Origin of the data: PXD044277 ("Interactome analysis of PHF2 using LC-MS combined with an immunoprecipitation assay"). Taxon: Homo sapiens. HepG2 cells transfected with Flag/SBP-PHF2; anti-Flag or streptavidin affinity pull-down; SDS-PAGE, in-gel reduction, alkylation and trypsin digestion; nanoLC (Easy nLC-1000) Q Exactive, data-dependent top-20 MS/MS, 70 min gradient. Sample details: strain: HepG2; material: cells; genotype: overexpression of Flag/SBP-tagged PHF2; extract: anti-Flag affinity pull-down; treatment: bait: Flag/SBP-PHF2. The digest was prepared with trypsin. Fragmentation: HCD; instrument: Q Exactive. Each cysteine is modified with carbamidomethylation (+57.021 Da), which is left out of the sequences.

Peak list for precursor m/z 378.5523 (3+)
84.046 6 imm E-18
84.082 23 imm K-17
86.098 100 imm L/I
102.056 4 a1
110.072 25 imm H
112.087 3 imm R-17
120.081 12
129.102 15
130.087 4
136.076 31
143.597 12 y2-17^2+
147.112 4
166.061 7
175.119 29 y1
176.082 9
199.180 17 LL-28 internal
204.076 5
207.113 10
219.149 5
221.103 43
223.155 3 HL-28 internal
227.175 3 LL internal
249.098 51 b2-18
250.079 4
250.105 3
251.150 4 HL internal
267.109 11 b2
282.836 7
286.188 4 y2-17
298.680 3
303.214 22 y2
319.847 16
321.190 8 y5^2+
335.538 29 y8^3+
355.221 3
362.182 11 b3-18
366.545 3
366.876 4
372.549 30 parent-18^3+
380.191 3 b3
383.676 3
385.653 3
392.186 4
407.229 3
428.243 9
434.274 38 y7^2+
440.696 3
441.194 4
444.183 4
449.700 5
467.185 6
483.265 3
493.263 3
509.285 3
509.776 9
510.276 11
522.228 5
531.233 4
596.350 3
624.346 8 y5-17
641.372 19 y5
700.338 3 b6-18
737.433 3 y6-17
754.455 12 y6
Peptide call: EHLLD[Dehydrated]QLKR
How sure: good
Molecular formula: C50H84N16O14 | Theoretical neutral mass: 1132.6353 Da | Precursor mass error: -0.2 ppm | Protein match: Kinesin-like protein KIF11 (KIF11, P52732) | Residues: 945-953 | Neutral mass: 1132.635 Da | Residues whose order the peaks leave open: D5-L7